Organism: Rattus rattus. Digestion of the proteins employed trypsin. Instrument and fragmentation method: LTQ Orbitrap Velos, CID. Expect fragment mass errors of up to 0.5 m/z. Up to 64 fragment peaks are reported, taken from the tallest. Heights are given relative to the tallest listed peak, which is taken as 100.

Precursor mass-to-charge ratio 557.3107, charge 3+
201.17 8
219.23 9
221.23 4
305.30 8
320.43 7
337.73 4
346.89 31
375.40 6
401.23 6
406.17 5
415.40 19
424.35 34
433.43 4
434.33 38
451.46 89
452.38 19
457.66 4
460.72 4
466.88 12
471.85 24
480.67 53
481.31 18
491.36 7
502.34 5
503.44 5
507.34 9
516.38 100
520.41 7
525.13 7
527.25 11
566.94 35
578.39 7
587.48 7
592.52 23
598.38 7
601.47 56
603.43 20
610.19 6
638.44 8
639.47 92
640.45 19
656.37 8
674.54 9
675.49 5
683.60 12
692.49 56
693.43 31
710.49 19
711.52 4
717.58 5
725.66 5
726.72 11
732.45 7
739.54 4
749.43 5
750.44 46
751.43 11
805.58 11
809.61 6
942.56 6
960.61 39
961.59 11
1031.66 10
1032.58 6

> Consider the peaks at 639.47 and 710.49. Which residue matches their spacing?
The spacing of 71.02 matches alanine (A), whose residue mass is 71.04.

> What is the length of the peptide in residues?
The peptide has 11 residues.

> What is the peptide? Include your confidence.
  (+304.21)-EGSDGPLATSK(+304.21) (0.99)

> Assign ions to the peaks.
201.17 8 ?
219.23 9 ?
221.23 4 ?
305.30 8 ?
320.43 7 y3 2+
337.73 4 ?
346.89 31 ?
375.40 6 ?
401.23 6 ?
406.17 5 ?
415.40 19 b6-H2O 2+
424.35 34 b6 2+
433.43 4 y1-H2O
434.33 38 b1
451.46 89 y1
452.38 19 y1 isotope
457.66 4 ?
460.72 4 ?
466.88 12 ?
471.85 24 b7-H2O 2+
480.67 53 ?
481.31 18 ?
491.36 7 b2
502.34 5 ?
503.44 5 ?
507.34 9 b8-H2O 2+
516.38 100 b8 2+
520.41 7 y2-H2O
525.13 7 ?
527.25 11 ?
566.94 35 b9 2+
578.39 7 b3
587.48 7 ?
592.52 23 ?
598.38 7 ?
601.47 56 b10-H2O 2+
603.43 20 ?
610.19 6 ?
638.44 8 ?
639.47 92 y3
640.45 19 y3 isotope
656.37 8 ?
674.54 9 ?
675.49 5 ?
683.60 12 ?
692.49 56 y4-H2O
693.43 31 ?
710.49 19 y4
711.52 4 y4 isotope
717.58 5 ?
725.66 5 ?
726.72 11 ?
732.45 7 b5-H2O
739.54 4 ?
749.43 5 ?
750.44 46 b5
751.43 11 b5 isotope
805.58 11 y5-H2O
809.61 6 ?
942.56 6 b7-H2O
960.61 39 b7
961.59 11 b7 isotope
1031.66 10 b8
1032.58 6 b8 isotope

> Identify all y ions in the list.
y1, y3 and y4.

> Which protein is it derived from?
Signal recognition particle receptor subunit alpha (Srpra, Q3KRC3, Rattus norvegicus), residues 175 to 185.

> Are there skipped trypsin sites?
The peptide contains none.

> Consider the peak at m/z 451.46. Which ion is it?
The signal at m/z 451.46 corresponds to y1, namely the last residue (K), charge 1+.